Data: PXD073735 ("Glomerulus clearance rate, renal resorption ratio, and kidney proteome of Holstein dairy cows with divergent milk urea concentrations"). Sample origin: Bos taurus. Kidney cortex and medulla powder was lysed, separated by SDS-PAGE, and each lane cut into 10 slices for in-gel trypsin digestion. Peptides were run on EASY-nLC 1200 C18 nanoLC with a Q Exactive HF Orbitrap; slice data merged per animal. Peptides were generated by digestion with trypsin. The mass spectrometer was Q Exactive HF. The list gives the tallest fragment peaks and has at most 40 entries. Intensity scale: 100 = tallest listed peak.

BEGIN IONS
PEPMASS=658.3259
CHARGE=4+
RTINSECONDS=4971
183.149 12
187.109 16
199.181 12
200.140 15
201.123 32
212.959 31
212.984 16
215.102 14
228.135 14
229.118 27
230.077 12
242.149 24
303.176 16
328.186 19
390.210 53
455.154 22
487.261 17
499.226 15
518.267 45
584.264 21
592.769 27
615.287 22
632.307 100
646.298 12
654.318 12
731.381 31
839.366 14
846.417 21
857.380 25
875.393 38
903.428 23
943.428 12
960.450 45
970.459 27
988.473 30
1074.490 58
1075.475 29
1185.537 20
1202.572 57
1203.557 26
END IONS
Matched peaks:
187.11: int VD-CO
201.12: int DL-CO
215.10: int VD
229.12: int DL
230.08: int GGD
242.15: int IQ
303.18: y2
328.19: int IVD
390.21: y3
499.23: b5-H2O
518.27: y4
592.77: y11-H2O++
615.29: y5-NH3
632.31: y5
731.38: y6
846.42: y7
857.38: b8-H2O
875.39: b8
903.43: y8
943.43: y9-NH3
960.45: y9
970.46: b9-H2O
988.47: b9
1074.49: y10
1185.54: b11-NH3
1202.57: b11
Possible sequences: {"AGTTWTQEIVDLIQNGGDVNQSQR": "99%"}
Molecular formula: C110H176N34O41
Calculated mass: 2629.2732 Da
Backbone bonds with an ion: 12 of 23
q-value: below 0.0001